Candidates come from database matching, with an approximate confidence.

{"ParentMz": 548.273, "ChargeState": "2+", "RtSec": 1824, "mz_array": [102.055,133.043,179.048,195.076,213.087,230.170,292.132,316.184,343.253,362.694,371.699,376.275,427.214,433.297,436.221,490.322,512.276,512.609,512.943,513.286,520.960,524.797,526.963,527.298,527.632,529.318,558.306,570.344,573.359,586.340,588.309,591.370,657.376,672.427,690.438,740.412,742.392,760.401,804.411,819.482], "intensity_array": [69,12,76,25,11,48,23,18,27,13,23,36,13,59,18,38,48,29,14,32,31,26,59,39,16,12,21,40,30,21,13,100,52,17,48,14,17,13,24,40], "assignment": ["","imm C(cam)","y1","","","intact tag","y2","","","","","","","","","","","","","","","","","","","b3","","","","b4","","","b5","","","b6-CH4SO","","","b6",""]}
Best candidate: [TMT6plex]-DLAGAM[Oxidation]LC[Carbamidomethyl] (confidence 95%)
Mods: a TMT 6/10/11-plex tag on the N-terminus, oxidation on M6 and carbamidomethylation on C8 | Calculated mass: 1094.5303 Da | Intensity explained: 22% | Cleavages seen: 5 of 7 | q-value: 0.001

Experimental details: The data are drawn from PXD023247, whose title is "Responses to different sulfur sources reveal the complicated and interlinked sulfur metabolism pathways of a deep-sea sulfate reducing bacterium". Taxon: Oceanidesulfovibrio marinus. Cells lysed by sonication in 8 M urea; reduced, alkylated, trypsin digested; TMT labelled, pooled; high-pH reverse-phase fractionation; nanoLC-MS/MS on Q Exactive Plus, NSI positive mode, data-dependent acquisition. Experimental condition: run type: fraction series; strain: CS1; material: cells. Proteolysis: trypsin. Peptides were fragmented with HCD and the spectra were recorded on Q Exactive Plus.